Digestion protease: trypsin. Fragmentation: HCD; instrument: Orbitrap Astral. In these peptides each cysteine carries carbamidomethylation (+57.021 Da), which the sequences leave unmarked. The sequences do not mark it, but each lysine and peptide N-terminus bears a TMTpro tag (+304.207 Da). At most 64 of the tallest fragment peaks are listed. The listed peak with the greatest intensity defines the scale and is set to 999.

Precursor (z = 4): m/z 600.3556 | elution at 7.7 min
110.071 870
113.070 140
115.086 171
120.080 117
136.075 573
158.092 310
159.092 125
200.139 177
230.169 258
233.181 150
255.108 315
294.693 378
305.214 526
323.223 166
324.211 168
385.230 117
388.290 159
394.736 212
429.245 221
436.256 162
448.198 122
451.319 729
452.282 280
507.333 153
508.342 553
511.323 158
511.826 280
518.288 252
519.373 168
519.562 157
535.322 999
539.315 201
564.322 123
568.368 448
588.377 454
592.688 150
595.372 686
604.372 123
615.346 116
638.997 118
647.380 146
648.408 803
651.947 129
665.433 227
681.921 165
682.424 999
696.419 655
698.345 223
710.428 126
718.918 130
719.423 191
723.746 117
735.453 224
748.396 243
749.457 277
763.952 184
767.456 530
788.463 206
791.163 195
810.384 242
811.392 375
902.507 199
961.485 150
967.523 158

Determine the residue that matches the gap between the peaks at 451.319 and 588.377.
gap=137.058; residue=histidine (H); residue mass=137.059

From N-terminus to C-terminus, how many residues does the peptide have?
Number of residues: 12.

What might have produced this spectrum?
KGIDILDYHFHK
Match probability: 99%

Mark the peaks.
H immonium (110.07) | F immonium (120.08) | Y immonium (136.08) | y2++ (294.69) | cleaved tag (305.21) | int YHF (448.20) | y1 (451.32) | b4++ (511.83) | y5++ (518.29) | b5++ (568.37) | y2 (588.38) | b7++ (682.42) | y3 (735.45) | b8++ (763.95)

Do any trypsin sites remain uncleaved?
missed=1; after K1.

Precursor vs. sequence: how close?
Against the calculated m/z of 600.3570, the error is -2.4 ppm.

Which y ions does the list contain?
y1, y2, y3 and y5.